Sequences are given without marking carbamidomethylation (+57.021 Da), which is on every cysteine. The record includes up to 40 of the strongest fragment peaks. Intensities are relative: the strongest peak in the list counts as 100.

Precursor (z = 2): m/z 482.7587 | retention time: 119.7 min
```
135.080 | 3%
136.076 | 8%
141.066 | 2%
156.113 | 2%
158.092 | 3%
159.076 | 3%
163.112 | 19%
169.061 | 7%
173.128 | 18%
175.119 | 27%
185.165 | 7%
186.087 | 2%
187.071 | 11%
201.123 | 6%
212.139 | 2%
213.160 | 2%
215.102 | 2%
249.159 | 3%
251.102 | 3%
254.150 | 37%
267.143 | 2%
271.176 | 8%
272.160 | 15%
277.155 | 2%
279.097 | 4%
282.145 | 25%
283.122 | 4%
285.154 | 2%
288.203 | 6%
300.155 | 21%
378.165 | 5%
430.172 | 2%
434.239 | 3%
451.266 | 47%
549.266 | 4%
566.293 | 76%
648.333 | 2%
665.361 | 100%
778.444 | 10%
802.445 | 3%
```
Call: (ac)-GSLVDYLR
How sure: probable
Also possible: none found
Modifications: acetylation on the N-terminus | Elemental formula: C43H69N11O14 | Error: +0.3 ppm | Intensity explained: 84% | Precursor neutral mass: 963.503 Da
Labelled peaks:
imm Y: 136.08
y1-NH3+: 158.09
a2+: 159.08
b2-H2O+: 169.06
internal SL-CO: 173.13
y1+: 175.12
internal LV-CO: 185.17
b2+: 187.07
internal SL: 201.12
internal LV: 213.16
internal VD: 215.10
internal YL-CO: 249.16
internal DY-CO: 251.10
y2-NH3+: 271.18
a3+: 272.16
internal YL: 277.16
internal DY: 279.10
b3-H2O+: 282.15
y2+: 288.20
b3+: 300.16
internal VDY: 378.17
y3-NH3+: 434.24
y3+: 451.27
y4-NH3+: 549.27
y4+: 566.29
y5-NH3+: 648.33
y5+: 665.36
y6+: 778.44

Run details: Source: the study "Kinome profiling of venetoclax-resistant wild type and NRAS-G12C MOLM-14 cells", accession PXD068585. The biological material was derived from Homo sapiens. The study asks how acute myeloid leukemia cells become resistant to venetoclax and gilteritinib, with RAS pathway stimulation as the suspected cause. Kinome profiling by multiplexed kinase inhibitor bead enrichment compared MOLM-14 cells with wild type or G12C-mutant NRAS, either treatment-naive or venetoclax resistant. The sample: strain: MOLM-14; material: cells; genotype: NRAS G12C; extract: multiplexed kinase inhibitor bead enrichment. Peptides were produced with trypsin as the protease. Acquisition: HCD on Q Exactive HF.